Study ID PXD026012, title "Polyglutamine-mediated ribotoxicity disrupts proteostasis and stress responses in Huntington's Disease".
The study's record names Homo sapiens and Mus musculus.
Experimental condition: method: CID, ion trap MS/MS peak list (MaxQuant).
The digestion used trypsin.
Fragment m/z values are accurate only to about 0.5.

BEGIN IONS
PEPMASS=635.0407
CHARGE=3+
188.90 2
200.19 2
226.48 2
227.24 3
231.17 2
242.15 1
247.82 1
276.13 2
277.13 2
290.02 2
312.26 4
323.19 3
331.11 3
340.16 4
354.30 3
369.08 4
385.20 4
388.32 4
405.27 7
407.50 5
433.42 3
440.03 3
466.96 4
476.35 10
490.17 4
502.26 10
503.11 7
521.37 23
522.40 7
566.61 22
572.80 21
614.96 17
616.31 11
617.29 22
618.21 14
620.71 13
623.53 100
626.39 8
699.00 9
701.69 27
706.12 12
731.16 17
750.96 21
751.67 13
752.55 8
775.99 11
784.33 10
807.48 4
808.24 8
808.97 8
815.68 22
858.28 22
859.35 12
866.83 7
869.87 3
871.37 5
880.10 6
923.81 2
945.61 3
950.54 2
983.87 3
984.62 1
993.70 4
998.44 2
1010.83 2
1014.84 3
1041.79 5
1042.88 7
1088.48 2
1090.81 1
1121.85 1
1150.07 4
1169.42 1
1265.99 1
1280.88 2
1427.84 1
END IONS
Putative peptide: GMTLVTPLQLLLFASK[+43.0058]K (0.35); else GMTLVTPLQLLLFASKK[+43.0058] (0.10)
Localization is not certain.
Measured neutral mass: 1902.100 Da
Identified fragments for the leading candidate:
| m/z | ion |
|---|---|
| 405.27 | y3 |
| 476.35 | y4 |
| 623.53 | y5 |
| 312.26 | y5 2+ |
| 701.69 | y12 2+ |
| 750.96 | y13 2+ |
| 807.48 | y14 2+ |
| 858.28 | y15 2+ |
| 572.80 | y15 3+ |
| 616.31 | y16 3+ |
| 290.02 | b3 |
| 502.26 | b5 |
| 407.50 | b8 2+ |
| 1280.88 | b12 |
| 1427.84 | b13 |
| 388.32 | y3-NH3 |
| 945.61 | y8-NH3 |
| 566.61 | y15-H2O 3+ |
| 385.20 | b4-H2O |